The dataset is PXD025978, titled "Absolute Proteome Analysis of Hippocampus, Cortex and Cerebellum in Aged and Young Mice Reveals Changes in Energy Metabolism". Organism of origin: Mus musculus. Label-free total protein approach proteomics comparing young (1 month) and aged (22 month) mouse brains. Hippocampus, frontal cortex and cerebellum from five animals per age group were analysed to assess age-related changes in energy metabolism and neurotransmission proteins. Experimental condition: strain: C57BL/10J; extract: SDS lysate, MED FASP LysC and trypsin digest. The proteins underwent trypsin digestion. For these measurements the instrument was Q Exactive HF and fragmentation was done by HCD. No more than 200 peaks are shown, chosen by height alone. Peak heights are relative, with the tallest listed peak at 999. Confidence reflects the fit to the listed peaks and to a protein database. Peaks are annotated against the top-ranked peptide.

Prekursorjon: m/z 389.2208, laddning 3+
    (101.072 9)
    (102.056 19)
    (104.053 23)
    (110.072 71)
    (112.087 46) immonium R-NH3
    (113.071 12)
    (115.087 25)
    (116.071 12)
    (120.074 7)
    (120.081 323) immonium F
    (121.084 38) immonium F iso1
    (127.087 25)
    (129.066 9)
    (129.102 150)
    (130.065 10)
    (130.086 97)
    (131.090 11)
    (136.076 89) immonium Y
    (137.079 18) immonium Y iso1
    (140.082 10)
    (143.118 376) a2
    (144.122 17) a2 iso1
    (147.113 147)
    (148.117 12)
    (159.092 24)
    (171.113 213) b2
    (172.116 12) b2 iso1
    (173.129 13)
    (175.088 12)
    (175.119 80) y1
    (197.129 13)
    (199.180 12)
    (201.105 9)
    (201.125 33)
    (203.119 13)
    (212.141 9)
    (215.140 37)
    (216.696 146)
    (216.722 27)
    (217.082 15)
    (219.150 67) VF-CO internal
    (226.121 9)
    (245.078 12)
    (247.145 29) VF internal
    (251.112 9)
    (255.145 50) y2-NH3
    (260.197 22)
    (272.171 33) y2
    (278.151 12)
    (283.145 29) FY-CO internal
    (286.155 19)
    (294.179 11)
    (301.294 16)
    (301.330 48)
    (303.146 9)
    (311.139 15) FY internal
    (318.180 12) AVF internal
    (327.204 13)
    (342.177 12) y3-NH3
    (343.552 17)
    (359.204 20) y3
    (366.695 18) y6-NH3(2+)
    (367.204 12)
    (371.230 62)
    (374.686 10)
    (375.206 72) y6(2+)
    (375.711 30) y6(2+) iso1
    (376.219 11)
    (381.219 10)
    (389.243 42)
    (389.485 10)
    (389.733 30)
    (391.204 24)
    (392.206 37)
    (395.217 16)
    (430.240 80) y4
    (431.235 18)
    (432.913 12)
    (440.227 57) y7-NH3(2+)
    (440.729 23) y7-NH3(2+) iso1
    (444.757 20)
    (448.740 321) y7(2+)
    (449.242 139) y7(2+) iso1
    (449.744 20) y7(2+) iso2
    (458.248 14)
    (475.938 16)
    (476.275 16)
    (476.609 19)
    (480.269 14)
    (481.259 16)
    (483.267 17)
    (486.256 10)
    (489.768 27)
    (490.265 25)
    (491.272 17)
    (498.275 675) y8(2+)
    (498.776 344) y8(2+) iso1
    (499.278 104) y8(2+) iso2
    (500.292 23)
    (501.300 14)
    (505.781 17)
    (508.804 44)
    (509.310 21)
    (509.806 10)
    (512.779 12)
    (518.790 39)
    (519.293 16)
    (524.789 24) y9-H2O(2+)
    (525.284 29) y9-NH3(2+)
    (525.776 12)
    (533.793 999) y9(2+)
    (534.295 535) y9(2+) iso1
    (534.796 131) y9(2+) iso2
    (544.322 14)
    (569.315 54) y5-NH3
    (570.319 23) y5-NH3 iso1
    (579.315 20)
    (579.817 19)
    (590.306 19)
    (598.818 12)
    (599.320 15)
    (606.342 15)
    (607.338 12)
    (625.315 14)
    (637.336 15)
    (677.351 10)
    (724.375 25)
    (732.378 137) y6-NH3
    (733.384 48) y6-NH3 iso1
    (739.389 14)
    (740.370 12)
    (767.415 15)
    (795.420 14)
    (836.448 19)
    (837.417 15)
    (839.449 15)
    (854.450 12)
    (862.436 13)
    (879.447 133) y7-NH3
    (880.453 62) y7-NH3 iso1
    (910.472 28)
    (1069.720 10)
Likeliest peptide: VAVFYRASPR
Estimated probability: 0.99
Other candidates: none in contention
Modifications: none | Chemical formula: C54H84N16O13 | Calculated monoisotopic mass: 1164.6404 Da | Intensity explained: 71% | Protein: Calcium-transporting ATPase type 2C member 1 (Atp2c1, Q80XR2) | Residues: 613-622 | Neutral mass: 1164.641 Da | Stretches of unproven order: Y5-R6